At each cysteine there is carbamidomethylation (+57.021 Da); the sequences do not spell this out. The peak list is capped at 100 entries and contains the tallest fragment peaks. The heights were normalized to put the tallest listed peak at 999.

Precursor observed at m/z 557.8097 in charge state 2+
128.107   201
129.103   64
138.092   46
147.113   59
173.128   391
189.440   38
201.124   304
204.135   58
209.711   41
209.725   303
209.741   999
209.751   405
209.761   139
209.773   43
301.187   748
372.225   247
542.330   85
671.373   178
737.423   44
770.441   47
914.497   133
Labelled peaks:
147.113 y1 +K
204.135 y2 +G
301.187 y3 +P
372.225 y4 +A
542.330 y6 +GL
671.373 y7 +E
770.441 y8 +V
914.497 y10 +GS
201.124 b2 +VT
129.103 y1-H2O
173.128 a2
Likeliest peptide: VTGSVEGLAPGK, probability 99%
Mods: none
Chemical formula: C48H83N13O17
Cleavages seen: 8 of 11
Neutral mass: 1113.605 Da

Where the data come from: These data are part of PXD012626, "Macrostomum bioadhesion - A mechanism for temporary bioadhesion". Biological source: Macrostomum lignano. Conditions of this sample: strain: DV1; material: tail tissue; extract: deglycosylated. Proteins were subjected to digestion with trypsin. The spectra come from Q Exactive, and fragmentation was by HCD.